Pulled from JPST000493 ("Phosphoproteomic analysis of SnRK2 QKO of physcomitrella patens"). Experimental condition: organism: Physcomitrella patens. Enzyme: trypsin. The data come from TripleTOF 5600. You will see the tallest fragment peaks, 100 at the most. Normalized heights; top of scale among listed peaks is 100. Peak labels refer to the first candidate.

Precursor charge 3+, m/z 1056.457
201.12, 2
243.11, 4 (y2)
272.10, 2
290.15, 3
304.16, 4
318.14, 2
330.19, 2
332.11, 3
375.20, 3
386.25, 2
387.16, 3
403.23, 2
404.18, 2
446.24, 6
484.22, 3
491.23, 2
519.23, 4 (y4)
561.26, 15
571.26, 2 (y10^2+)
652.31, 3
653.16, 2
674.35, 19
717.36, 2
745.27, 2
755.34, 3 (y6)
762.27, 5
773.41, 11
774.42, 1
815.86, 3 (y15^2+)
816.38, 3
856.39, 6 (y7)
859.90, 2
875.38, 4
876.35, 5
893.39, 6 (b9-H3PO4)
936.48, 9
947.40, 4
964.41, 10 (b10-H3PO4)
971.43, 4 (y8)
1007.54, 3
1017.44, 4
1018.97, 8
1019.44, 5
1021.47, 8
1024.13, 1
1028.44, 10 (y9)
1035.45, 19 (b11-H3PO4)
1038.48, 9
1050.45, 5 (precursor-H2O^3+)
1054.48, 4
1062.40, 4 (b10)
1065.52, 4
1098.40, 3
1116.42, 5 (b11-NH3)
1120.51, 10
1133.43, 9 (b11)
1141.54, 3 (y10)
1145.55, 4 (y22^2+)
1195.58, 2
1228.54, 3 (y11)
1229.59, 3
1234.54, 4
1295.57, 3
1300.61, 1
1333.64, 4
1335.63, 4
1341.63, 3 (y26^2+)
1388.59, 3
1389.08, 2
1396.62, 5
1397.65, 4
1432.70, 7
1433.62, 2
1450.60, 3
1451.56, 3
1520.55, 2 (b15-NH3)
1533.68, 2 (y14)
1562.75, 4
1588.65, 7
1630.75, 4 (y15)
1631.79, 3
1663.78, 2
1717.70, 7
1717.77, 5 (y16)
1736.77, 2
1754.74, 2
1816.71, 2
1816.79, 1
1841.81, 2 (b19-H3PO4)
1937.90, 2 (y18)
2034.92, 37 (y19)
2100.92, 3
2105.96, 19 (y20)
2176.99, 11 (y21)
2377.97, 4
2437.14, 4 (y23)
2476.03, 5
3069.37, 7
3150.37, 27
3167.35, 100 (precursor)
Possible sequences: {"NGS[Phospho]M[Oxidation]SGTFLAAPGYSPSFASLGDTHVFESH": "likely", "NGSM[Oxidation]S[Phospho]GTFLAAPGYSPSFASLGDTHVFESH": "long shot", "NGSM[Oxidation]SGT[Phospho]FLAAPGYSPSFASLGDTHVFESH": "long shot"}
Precursor neutral mass: 3166.349 Da